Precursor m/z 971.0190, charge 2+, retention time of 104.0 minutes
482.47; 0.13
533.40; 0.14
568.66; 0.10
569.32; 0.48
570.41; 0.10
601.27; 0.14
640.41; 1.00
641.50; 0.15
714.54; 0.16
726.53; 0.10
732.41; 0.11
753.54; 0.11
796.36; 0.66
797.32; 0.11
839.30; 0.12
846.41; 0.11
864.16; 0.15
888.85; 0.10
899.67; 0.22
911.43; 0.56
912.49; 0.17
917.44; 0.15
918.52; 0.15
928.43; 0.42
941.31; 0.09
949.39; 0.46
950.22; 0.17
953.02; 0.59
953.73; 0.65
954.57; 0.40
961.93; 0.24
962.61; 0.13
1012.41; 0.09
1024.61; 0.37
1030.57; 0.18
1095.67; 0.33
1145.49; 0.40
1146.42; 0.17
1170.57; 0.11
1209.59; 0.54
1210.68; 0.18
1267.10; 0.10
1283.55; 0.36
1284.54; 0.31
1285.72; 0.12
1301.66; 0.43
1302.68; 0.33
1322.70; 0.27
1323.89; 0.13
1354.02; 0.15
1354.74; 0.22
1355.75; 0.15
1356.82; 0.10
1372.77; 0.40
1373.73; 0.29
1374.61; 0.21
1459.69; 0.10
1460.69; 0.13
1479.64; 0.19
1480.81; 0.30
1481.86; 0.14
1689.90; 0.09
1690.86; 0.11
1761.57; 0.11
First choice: LTFSGLLNALDGVASTEAR(+6)
Certainty: secure, 99%
Also possible: -
Mods: a heavy SILAC label on R19
Formula: C78[13C]6H139N23O29
Theoretical neutral mass: 1940.0310 Da
Error: -3.9 ppm
Share of listed intensity explained: 57%
Cleavages seen: 11 of 18
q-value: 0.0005
Protein match: Mitochondrial chaperone BCS1 (Bcs1l, Q9CZP5)
Taxon: Mus musculus
Precursor neutral mass: 1940.023 Da
Residues the ladder does not order: L1-T2, F3-L6, G12-V13, T16-E17, A18-R19
Ion assignments: 640.41 [y6], 796.36 [y8], 911.43 [y9], 1209.59 [y12], 569.32 [y5], 1301.66 [b13], 1372.77 [b14], 1145.49 [b11], 1024.61 [y10], 1095.67 [y11], 1302.68 [b13 13C], 1373.73 [b14 13C], 1322.70 [y13], 961.93 [prec-18(2+)], 1354.74 [b14-18], 1030.57 [b10], 1210.68 [y12 13C], 1146.42 [b11 13C], 912.49 [y9 13C], 714.54 [b7-18], 917.44 [b9], 641.50 [y6 13C], 864.16 [y17(2+)], 601.27 [b6-18], 1323.89 [y13 13C], 732.41 [b7], 797.32 [y8 13C], 1690.86 [b17 13C], 846.41 [b8], 1459.69 [b15], 570.41 [y5 13C], 1689.90 [b17]

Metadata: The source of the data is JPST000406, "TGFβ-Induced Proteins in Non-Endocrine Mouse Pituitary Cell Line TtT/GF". Species: Mus musculus. Sample details: strain: TtT/GF; material: cultured cells; silac mix: vehicle (light) and TGFβ (heavy); fraction: fraction 3. Protein digestion was performed with trypsin. The measurements were made on LTQ Orbitrap. Expect fragment mass errors of up to 0.5 m/z.